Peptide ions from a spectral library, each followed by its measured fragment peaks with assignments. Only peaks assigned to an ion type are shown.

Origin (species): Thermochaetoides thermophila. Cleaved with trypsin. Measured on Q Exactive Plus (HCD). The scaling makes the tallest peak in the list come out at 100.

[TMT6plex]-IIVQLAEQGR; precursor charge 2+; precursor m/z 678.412
158.092	11	y1-NH3
175.118	25	y1
230.170	99	tag ion
315.258	36	a1
343.253	73	b1
360.197	32	y3
456.337	38	b2
555.405	32	b3
560.278	13	y5
669.902	12	parent-NH3 2+
673.359	9	y6
683.464	49	b4
784.395	9	y7-NH3
796.548	25	b5
801.418	26	y7
867.585	27	b6
900.489	63	y8
996.630	28	b7
1013.570	100	y9
1124.678	7	b8
Certainty: 99%

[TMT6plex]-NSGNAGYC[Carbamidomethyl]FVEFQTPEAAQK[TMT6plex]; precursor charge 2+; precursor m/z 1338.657
227.102	4	internal PE
230.170	53	tag ion
316.218	5	a1
344.212	21	b1
376.274	33	y1
403.249	4	a2
431.243	8	b2
488.266	8	b3
504.333	29	y2
574.313	4	a4
575.369	27	y3
602.308	33	b4
645.349	15	a5
646.407	31	y4
673.347	18	b5
730.368	17	b6
757.438	4	y5-H2O
865.436	15	a7
872.502	100	y6
893.432	23	b7
973.548	30	y7
1025.465	9	a8
1053.459	22	b8
1084.580	5	y8-NH3
1101.604	12	y8
1172.532	5	a9
1200.531	20	b9
1248.674	21	y9
1271.602	5	a10
1299.596	18	b10
1329.654	12	parent-H2O 2+
1330.145	23	parent-NH3 2+
1377.723	16	y10
1428.638	23	b11
1476.792	7	y11
1477.802	7	y11 M+1
1575.713	5	b12
1703.768	4	b13
Certainty: 99%

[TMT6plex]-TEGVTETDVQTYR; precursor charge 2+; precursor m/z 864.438
158.092	7	y1-NH3
175.118	30	y1
230.170	46	tag ion
303.222	9	a1
321.155	9	y2-NH3
331.217	21	b1
338.181	8	y2
422.202	9	y3-NH3
432.264	10	a2
439.229	6	y3
460.259	31	b2
517.281	16	b3
588.355	16	a4
616.349	26	b4
666.356	92	y5
717.395	14	b5
781.383	6	y6
846.438	22	b6
855.428	38	parent-H2O 2+
882.430	19	y7
1011.476	9	y8
1044.500	6	b8-H2O
1062.513	100	b8
1112.519	29	y9
1161.580	23	b9
1211.585	6	y10
1268.611	35	y11
1289.641	11	b10
1397.651	24	y12
Certainty: 99%